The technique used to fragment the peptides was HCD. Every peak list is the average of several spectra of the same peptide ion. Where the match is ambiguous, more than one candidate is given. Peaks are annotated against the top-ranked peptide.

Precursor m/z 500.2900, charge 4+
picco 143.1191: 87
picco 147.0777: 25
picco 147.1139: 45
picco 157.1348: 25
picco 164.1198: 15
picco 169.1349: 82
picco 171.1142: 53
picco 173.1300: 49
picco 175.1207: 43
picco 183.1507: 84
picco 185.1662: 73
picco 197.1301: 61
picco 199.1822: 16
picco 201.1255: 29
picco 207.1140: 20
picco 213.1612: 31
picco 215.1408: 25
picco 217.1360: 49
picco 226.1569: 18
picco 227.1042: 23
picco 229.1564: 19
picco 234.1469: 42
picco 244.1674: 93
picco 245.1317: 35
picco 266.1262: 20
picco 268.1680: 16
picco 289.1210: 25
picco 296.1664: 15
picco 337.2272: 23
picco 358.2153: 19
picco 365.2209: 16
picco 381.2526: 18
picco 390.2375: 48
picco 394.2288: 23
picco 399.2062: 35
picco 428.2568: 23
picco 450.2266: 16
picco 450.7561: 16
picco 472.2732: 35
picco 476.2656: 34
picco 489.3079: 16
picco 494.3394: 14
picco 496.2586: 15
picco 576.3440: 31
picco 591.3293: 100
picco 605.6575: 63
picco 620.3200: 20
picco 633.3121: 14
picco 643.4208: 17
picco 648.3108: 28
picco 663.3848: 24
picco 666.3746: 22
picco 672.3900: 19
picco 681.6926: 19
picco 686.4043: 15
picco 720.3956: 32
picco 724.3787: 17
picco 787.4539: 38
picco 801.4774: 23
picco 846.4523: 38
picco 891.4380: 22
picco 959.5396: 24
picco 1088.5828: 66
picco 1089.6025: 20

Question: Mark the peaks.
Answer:
147.1139 y1
234.1469 y2
390.2375 y4
489.3079 y5
576.3440 y6
720.3956 y8
171.1142 b2
381.2526 b4
494.3394 b5
143.1191 a2
268.1680 internal GLP
358.2153 internal PLF

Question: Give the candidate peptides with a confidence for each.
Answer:
#1 LGLPLFVKPANQGSSVGVSK (0.99)

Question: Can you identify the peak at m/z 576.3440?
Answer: The m/z 576.3440 peak is y6, meaning the last 6 residues (SVGVSK), charge 1+.

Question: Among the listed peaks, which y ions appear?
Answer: y1, y2, y4, y5, y6 and y8.